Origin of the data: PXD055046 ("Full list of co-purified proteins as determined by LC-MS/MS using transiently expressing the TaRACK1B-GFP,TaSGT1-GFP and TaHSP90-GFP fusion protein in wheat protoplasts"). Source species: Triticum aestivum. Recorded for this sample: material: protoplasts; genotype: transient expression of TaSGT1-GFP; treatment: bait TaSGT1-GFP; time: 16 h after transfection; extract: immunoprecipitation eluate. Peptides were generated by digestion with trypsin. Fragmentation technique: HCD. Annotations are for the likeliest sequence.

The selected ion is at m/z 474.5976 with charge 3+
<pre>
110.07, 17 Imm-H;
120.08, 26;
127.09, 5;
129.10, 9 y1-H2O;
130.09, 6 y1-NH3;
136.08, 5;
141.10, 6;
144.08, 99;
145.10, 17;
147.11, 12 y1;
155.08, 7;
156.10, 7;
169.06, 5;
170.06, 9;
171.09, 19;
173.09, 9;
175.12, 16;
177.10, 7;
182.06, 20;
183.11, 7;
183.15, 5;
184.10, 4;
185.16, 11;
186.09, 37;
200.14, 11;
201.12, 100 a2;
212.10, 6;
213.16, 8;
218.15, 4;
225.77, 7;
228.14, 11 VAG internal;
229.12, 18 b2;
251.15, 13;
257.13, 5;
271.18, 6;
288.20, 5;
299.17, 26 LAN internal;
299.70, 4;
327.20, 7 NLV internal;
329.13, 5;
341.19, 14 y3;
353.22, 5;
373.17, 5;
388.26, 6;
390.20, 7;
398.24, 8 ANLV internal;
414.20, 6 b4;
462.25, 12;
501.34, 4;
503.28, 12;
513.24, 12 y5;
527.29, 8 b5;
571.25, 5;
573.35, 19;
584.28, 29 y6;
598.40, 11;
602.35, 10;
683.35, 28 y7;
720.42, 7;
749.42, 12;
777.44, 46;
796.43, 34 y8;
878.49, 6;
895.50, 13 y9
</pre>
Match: DLANLVIVAGDHGK (near certain)
Calculated monoisotopic mass: 1420.7674 Da
Backbone bonds with an ion: 9 of 13
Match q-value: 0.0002